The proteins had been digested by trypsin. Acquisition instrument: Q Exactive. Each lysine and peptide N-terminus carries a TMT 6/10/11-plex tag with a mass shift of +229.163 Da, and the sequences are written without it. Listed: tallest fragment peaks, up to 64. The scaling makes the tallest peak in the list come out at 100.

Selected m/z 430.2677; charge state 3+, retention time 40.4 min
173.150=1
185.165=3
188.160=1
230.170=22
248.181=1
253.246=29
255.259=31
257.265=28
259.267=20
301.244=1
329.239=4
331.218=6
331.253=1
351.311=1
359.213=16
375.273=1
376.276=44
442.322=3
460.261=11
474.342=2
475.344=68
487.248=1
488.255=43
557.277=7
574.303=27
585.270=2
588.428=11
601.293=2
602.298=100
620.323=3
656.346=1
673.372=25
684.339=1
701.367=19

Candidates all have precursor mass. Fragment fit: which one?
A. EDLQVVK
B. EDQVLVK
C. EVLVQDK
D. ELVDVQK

Option: B; peptide: EDQVLVK. For the b and y ions, the match counts are 3 for A, 6 for B, 2 for C and 2 for D.

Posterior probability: 0.95
What each peak is: 376.28 = y1; 475.34 = y2; 588.43 = y3; 359.21 = b1; 602.30 = b3; 701.37 = b4; 585.27 = b3-NH3; 684.34 = b4-NH3; 331.22 = a1; 574.30 = a3; 673.37 = a4; 230.17 = intact tag